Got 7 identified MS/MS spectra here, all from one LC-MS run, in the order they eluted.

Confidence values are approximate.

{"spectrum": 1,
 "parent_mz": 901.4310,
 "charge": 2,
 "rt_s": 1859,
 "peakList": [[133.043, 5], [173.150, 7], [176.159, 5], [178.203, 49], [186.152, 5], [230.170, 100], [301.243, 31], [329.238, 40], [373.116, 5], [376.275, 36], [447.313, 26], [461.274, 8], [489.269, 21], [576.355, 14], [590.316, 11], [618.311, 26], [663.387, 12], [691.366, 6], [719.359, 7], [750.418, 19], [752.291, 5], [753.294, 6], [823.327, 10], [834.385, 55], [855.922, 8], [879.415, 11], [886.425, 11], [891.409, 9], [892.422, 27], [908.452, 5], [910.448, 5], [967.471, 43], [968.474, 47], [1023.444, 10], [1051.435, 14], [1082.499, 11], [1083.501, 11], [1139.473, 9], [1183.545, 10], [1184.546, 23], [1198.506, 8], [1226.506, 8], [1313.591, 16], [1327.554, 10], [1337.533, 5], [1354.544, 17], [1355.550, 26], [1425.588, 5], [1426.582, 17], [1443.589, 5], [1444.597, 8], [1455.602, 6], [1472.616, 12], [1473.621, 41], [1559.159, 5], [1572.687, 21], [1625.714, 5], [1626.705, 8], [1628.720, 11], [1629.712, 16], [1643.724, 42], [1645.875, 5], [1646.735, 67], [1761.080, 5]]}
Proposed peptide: [TMT6plex]-VC[Carbamidomethyl]ETDGC[Carbamidomethyl]SSEAK[TMT6plex] isolated at M+1
Probability: 0.90
Share of listed intensity explained: 67%
Ions assigned:
mz,ion
376.275,y1
447.313,y2
576.355,y3
663.387,y4
750.418,y5
910.448,y6
967.471,y7
1082.499,y8
1183.545,y9
1472.616,y11
329.238,b1
489.269,b2
618.311,b3
719.359,b4
834.385,b5
891.409,b6
1051.435,b7
1354.544,b10
1425.588,b11
1455.602,y11-NH3
301.243,a1
461.274,a2
590.316,a3
691.366,a4
1023.444,a7
892.422,precursor-NH3^2+
133.043,imm. C(cam)
230.170,cleaved tag
968.474,y7 isotope
1083.501,y8 isotope
1184.546,y9 isotope
1355.550,b10 isotope
1426.582,b11 isotope
1473.621,y11 isotope

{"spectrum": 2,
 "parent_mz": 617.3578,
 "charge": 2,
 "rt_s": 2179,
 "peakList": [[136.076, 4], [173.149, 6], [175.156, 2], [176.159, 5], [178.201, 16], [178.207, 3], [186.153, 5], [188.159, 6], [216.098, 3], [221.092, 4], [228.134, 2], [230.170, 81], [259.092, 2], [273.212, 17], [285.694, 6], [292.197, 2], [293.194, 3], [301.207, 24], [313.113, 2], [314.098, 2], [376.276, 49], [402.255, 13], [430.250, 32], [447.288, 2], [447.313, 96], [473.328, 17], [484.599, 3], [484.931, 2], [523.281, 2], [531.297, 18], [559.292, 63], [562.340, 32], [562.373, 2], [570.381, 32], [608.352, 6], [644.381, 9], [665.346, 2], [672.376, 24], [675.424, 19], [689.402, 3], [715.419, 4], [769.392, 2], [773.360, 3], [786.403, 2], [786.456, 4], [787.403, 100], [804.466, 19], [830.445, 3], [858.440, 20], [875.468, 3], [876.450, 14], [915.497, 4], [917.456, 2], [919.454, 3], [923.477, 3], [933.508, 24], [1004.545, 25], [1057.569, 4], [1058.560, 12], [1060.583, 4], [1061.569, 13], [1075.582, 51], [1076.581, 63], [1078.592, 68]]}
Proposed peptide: [TMT6plex]-AEEIDAK[TMT6plex]
Probability: 0.99
Share of listed intensity explained: 62%
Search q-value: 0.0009
Ions assigned:
mz,ion
376.276,y1
447.313,y2
562.340,y3
675.424,y4
804.466,y5
933.508,y6
301.207,b1
430.250,b2
559.292,b3
672.376,b4
787.403,b5
858.440,b6
786.456,y5-H2O
915.497,y6-H2O
769.392,b5-H2O
273.212,a1
402.255,a2
531.297,a3
644.381,a4
830.445,a6
608.352,precursor-H2O^2+
259.092,int EE
230.170,cleaved tag

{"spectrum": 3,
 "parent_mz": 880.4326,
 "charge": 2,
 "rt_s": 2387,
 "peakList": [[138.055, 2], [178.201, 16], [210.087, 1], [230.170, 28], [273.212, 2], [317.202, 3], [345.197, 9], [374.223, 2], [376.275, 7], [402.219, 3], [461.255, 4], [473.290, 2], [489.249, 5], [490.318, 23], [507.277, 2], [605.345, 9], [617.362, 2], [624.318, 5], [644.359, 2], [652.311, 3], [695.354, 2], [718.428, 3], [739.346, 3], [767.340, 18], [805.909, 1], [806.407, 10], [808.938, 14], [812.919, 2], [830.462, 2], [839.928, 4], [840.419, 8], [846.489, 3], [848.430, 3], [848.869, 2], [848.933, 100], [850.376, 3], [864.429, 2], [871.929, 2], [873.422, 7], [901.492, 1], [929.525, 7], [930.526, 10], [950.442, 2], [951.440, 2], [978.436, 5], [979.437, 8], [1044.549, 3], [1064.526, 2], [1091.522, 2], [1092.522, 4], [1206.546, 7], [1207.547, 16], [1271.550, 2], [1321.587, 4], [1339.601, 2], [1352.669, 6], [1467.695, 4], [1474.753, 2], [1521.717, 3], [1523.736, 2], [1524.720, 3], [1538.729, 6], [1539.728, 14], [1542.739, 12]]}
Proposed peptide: [TMT6plex]-DGSYDM[Oxidation]QIDNK[TMT6plex]
Probability: 0.99
Share of listed intensity explained: 36%
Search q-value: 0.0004
Ions assigned:
mz,ion
376.275,y1
490.318,y2
605.345,y3
718.428,y4
846.489,y5
345.197,b1
402.219,b2
489.249,b3
652.311,b4
767.340,b5
473.290,y2-NH3
929.525,y6-CH4SO
1044.549,y7-CH4SO
1091.522,y7-NH3
850.376,b6-CH4SO
978.436,b7-CH4SO
1206.546,b9-CH4SO
317.202,a1
374.223,a2
461.255,a3
624.318,a4
739.346,a5
848.430,precursor-CH4SO^2+
230.170,cleaved tag

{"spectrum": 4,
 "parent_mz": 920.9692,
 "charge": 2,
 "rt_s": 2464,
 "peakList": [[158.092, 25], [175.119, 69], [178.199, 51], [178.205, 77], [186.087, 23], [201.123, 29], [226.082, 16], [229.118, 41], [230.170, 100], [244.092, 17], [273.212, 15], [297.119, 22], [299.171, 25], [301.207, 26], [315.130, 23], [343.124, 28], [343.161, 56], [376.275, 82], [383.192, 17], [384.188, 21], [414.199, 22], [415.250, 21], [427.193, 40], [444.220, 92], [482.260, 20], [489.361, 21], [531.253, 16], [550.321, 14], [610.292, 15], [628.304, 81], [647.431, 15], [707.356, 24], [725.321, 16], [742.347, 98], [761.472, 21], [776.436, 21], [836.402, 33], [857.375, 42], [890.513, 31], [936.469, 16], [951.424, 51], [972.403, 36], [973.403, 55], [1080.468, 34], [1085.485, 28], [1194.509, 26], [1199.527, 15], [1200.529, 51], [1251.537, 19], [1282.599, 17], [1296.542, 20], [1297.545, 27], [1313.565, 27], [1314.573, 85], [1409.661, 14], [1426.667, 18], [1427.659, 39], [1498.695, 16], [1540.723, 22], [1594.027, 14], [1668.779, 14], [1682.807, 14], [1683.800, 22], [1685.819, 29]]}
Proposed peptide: [TMT6plex]-ANYEEDENGTIK[TMT6plex]
Probability: 0.99
Share of listed intensity explained: 27%
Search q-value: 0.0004
Ions assigned:
mz,ion
376.275,y1
489.361,y2
647.431,y4
761.472,y5
890.513,y6
1540.723,y11
301.207,b1
415.250,b2
707.356,b4
836.402,b5
951.424,b6
1080.468,b7
1194.509,b8
1251.537,b9
1409.661,y10-NH3
273.212,a1
550.321,a3
230.170,cleaved tag

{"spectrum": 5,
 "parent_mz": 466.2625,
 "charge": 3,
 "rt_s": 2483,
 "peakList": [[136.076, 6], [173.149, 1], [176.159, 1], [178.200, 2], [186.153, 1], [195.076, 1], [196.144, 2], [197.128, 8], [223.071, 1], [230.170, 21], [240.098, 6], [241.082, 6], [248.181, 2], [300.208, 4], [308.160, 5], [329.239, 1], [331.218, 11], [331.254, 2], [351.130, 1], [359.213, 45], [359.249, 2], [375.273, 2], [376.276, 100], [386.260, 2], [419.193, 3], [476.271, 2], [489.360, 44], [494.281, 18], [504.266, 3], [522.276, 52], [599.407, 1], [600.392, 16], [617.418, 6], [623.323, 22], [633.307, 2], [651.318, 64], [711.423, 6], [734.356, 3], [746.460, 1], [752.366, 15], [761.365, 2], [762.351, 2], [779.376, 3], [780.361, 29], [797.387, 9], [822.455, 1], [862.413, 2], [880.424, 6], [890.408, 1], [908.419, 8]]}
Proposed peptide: [TMT6plex]-EYEEQIK[TMT6plex]
Probability: 0.95
Share of listed intensity explained: 86%
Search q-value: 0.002
Ions assigned:
mz,ion
376.276,y1
489.360,y2
617.418,y3
746.460,y4
359.213,b1
522.276,b2
651.318,b3
780.361,b4
908.419,b5
359.249,y1-NH3
599.407,y3-H2O
600.392,y3-NH3
504.266,b2-H2O
633.307,b3-H2O
762.351,b4-H2O
890.408,b5-H2O
331.218,a1
494.281,a2
623.323,a3
752.366,a4
880.424,a5
136.076,imm. Y
230.170,cleaved tag

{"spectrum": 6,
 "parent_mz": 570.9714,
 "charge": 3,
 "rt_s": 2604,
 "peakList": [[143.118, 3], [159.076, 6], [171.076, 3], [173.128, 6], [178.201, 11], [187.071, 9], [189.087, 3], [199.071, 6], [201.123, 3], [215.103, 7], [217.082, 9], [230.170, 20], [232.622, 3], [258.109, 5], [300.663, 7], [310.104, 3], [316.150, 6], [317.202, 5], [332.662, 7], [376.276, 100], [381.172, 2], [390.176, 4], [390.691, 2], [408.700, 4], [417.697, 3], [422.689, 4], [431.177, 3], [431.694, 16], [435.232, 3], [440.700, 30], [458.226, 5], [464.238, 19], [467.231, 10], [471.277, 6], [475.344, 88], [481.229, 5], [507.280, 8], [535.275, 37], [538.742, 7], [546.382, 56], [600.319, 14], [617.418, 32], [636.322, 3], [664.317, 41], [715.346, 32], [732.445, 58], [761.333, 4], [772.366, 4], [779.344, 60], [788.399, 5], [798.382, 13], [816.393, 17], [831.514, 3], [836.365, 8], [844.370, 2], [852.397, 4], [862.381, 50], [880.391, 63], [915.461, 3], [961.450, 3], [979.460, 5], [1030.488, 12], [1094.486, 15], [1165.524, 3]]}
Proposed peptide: [TMT6plex]-SM[Oxidation]AEDTVDAAVK[TMT6plex]
Probability: 0.99
Share of listed intensity explained: 83%
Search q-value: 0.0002
Ions assigned:
mz,ion
376.276,y1
475.344,y2
546.382,y3
617.418,y4
732.445,y5
831.514,y6
317.202,b1
464.238,b2
535.275,b3
664.317,b4
779.344,b5
880.391,b6
979.460,b7
1094.486,b8
1165.524,b9
471.277,b3-CH4SO
600.319,b4-CH4SO
715.346,b5-CH4SO
761.333,b5-H2O
816.393,b6-CH4SO
862.381,b6-H2O
915.461,b7-CH4SO
961.450,b7-H2O
1030.488,b8-CH4SO
507.280,a3
636.322,a4
852.397,a6
159.076,int DA-CO
173.128,int TV-CO
187.071,int DA
189.087,int DT-CO
199.071,int DT-H2O
201.123,int TV
215.103,int VD
217.082,int DT
258.109,int DAA
316.150,int DTV
431.177,int DTVD
230.170,cleaved tag

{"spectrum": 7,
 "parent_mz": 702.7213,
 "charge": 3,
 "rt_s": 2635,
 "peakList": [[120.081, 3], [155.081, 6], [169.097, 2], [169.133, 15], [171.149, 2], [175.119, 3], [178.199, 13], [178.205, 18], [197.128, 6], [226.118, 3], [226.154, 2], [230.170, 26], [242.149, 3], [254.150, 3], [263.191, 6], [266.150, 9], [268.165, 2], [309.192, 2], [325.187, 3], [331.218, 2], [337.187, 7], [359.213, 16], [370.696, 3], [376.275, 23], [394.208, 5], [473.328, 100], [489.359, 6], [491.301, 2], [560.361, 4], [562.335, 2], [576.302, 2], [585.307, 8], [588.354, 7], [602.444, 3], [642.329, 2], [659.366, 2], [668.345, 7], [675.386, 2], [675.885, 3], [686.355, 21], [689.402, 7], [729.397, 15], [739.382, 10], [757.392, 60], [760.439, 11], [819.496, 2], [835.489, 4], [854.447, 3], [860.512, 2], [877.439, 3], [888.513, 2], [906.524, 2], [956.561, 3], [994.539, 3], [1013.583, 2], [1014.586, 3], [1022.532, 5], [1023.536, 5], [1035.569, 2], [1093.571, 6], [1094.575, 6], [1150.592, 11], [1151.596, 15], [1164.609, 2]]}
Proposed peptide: [TMT6plex]-EPETAPPAAGPVATDPK[TMT6plex]
Probability: 0.99
Share of listed intensity explained: 81%
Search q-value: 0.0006
Ions assigned:
mz,ion
376.275,y1
473.328,y2
588.354,y3
689.402,y4
760.439,y5
956.561,y7
1013.583,y8
675.386,y12^2+
359.213,b1
585.307,b3
686.355,b4
757.392,b5
854.447,b6
1022.532,b8
1093.571,b9
1150.592,b10
668.345,b4-H2O
739.382,b5-H2O
331.218,a1
729.397,a5
994.539,a8
155.081,int GP
169.097,int AP
169.133,int PV-CO
197.128,int PV
226.118,int AGP
254.150,int GPV
266.150,int APP
268.165,int PVA
325.187,int AGPV
337.187,int APPA
394.208,int PPAAG
230.170,cleaved tag
675.885,y12^2+ isotope
1023.536,b8 isotope
1094.575,b9 isotope
1151.596,b10 isotope

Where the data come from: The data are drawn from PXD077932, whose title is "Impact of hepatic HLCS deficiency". This one is from Mus musculus. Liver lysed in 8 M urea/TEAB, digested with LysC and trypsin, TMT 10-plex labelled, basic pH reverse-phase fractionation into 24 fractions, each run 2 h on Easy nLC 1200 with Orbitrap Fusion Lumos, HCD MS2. Conditions of this sample: run type: fraction series; material: liver; genotype: Hlcs floxed; time: 24 h fasted; tmt mix: eGFP-injected control and iCre-injected Hlcs liver knockout; fraction: 24. The digesting enzyme was trypsin. These are HCD spectra acquired on Orbitrap Fusion Lumos.